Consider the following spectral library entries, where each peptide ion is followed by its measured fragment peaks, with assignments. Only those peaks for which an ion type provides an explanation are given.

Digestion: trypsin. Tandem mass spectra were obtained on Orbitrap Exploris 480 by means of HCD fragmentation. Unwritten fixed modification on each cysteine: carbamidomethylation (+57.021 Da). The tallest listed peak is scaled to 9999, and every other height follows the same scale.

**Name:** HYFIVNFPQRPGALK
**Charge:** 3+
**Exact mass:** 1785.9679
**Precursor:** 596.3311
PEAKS
110.071:9999 = H immonium
120.081:8222 = F immonium
866.519:6967 = y8
301.130:4631 = b2
273.135:4580 = a2
147.113:3108 = y1
129.102:3034 = y1-H2O
130.086:2507 = y1-NH3
136.076:2425 = Y immonium
561.282:2176 = b4
1127.632:2113 = y10
774.392:1783 = b6
448.198:1749 = b3
433.764:1699 = y8²⁺
430.187:1692 = b3-H2O
660.350:1549 = b5
233.165:1545 = internal FI-CO
311.139:1483 = internal YF
213.160:1432 = internal IV
1013.589:1422 = y9
1226.699:1279 = y11
261.160:1256 = internal FI
185.165:927 = internal IV-CO
283.144:898 = internal YF-CO
744.430:877 = y13²⁺ isotope
485.309:826 = y5
769.468:748 = y7
424.223:741 = internal YFI
764.395:740 = b13²⁺
849.493:692 = y8-NH3
613.855:672 = y11²⁺
743.930:634 = y13²⁺
360.227:621 = internal FIV
507.297:532 = y9²⁺
607.330:513 = internal PQRPGA
260.197:485 = y2
214.119:464 = internal VN
Posterior probability: 99%

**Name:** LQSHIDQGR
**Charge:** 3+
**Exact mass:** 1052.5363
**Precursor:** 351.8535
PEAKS
110.071:9999 = H immonium
175.119:4848 = y1
588.310:2987 = y5
475.226:2420 = y4
570.301:2161 = y5-H2O
360.200:1704 = y3
112.087:1605 = R-NH3 immonium
462.220:1412 = y8-NH3²⁺
363.188:1222 = y6²⁺
466.242:1091 = b4
461.729:766 = y8-H2O²⁺
343.174:754 = y3-NH3
158.093:735 = y1-NH3
725.369:619 = y6
Posterior probability: 98%